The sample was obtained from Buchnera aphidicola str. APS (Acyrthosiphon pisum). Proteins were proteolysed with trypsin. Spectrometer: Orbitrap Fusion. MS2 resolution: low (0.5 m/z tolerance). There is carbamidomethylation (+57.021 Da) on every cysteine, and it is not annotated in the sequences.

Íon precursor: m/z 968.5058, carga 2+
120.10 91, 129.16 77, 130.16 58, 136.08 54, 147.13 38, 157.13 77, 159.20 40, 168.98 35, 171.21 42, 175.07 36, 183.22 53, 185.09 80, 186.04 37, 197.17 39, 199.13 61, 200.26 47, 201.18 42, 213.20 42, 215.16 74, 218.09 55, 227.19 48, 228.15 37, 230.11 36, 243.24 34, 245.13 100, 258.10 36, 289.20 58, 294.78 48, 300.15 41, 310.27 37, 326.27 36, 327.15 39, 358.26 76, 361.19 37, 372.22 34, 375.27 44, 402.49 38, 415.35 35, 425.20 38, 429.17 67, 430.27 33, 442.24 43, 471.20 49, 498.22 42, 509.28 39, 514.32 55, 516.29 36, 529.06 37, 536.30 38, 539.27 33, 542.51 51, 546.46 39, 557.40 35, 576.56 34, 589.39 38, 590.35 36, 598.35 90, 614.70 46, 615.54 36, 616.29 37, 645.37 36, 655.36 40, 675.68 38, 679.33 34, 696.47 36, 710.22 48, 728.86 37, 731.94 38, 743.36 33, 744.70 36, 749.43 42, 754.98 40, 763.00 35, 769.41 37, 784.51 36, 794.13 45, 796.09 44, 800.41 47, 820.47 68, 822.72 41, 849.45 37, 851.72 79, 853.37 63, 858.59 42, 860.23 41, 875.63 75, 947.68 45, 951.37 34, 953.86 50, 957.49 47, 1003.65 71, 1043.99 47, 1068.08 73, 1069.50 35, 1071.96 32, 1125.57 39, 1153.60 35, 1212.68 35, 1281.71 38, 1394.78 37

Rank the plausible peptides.
ALDEILDYQNYPVLAAK
Conf.: very strong, 99%

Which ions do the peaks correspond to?
598.35 y6, 185.09 b2, 157.13 a2, 875.63 y8, 1003.65 y9, 429.17 b4, 289.20 y3, 218.09 y2, 136.08 Y immonium, 300.15 b3, 655.36 b6, 147.13 y1, 1281.71 y11, 1394.78 y12